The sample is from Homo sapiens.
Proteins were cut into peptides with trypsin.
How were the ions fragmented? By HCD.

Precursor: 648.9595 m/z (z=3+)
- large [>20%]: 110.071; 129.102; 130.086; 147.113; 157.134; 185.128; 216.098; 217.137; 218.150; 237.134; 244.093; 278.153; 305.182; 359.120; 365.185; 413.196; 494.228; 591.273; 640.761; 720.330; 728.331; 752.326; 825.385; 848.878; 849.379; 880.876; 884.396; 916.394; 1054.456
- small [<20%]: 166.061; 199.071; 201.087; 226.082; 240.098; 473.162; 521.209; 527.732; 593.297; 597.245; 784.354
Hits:
- [Acetyl]-IMLFTNEDNPHGNDSAK | fairly high
- LAEQAERYDEM[Oxidation]VESMK | very low
Molecular formula: C82H125N23O30S | Monoisotopic mass: 1943.8683 Da | Share of listed intensity explained: 50% | Source protein: X-ray repair cross-complementing protein 6 (XRCC6, P12956) | Taxon: Homo sapiens | Measured neutral mass: 1943.857 Da | Residues the ladder does not order: I1-E7, D8-N9, G12-D14
Peak annotations for the first candidate: y8 825.385 | y1-H2O 129.102 | y1 147.113 | y6 591.273 | y1-NH3 130.086 | y7 728.331 | y8++ 413.196 | y3 305.182 | y2 218.150 | y10 1054.456 | NED internal 359.120 | y12-NH3++ 640.761 | Imm-H 110.071 | y10++ 527.732 | NEDN internal 473.162 | PHGND internal 521.209